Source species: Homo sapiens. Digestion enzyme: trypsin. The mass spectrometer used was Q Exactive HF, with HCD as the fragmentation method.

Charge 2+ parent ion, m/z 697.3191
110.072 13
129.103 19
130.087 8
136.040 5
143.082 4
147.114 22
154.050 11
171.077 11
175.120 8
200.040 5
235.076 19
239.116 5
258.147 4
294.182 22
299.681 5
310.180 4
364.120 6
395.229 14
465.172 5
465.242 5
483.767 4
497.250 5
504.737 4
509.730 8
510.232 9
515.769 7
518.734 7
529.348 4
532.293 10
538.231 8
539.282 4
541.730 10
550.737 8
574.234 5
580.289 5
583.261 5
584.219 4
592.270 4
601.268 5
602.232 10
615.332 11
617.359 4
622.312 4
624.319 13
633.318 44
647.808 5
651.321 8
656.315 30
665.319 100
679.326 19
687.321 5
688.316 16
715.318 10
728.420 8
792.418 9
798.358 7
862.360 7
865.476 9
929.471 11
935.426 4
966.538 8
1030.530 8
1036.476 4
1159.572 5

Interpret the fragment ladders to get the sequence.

The precursor at m/z 697.3191 with charge 2+ has a neutral mass of 1392.624 Da.

y ions, from the C-terminus, starting at water plus a proton (19.018):
y1 147.114: +128.096 = K
y2 294.182: +147.068 = F
y3 395.229: +101.047 = T
y4 532.293: +137.064 = H
y5 679.326: +147.033 = M(+15.99)
y6 792.418: +113.092 = L/I
y7 929.471: +137.053 = H
y8 1030.530: +101.059 = T
y9 1159.572: +129.042 = E
Gap from the last y ion to MH+: 234.06 = tentatively C + M, or M(+15.99) + S, order unknown

Start at 1.007 (a proton) and follow the b series from the N-terminus:
b2 235.076: +234.069 = tentatively C + M, or M(+15.99) + S, order unknown
b3 364.120: +129.044 = E
b4 465.172: +101.052 = T
b5 602.232: +137.060 = H
b6 715.318: +113.086 = L/I
b7 862.360: +147.042 = M(+15.99)

Together the steps give <234.069>ETHLM[Oxidation]HTFK, with each open stretch written as its mass. L = Leu or Ile.

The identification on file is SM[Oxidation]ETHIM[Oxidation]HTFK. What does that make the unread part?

SM[Oxidation] accounts for the 234.069 gap (calc. 234.067).
Total: 1392.617 Da calculated, 1392.624 Da from the precursor.

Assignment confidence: confident
Fragment matches: 110.072 (Imm-H), 129.103 (y1-H2O), 130.087 (y1-NH3), 147.114 (y1), 171.077 (b2-CH4SO), 235.076 (b2), 294.182 (y2), 364.120 (b3), 395.229 (y3), 465.172 (b4), 465.242 (y7²⁺), 483.767 (y8-CH4SO²⁺), 515.769 (y8²⁺), 532.293 (y4), 538.231 (b5-CH4SO), 541.730 (b9-H2O²⁺), 550.737 (b9²⁺), 574.234 (a5), 580.289 (y9²⁺), 584.219 (b5-H2O), 602.232 (b5), 615.332 (y5-CH4SO), 651.321 (b6-CH4SO), 679.326 (y5), 687.321 (a6), 688.316 (parent-H2O²⁺), 715.318 (b6), 728.420 (y6-CH4SO), 792.418 (y6), 798.358 (b7-CH4SO), 862.360 (b7), 865.476 (y7-CH4SO), 929.471 (y7), 1030.530 (y8), 1159.572 (y9)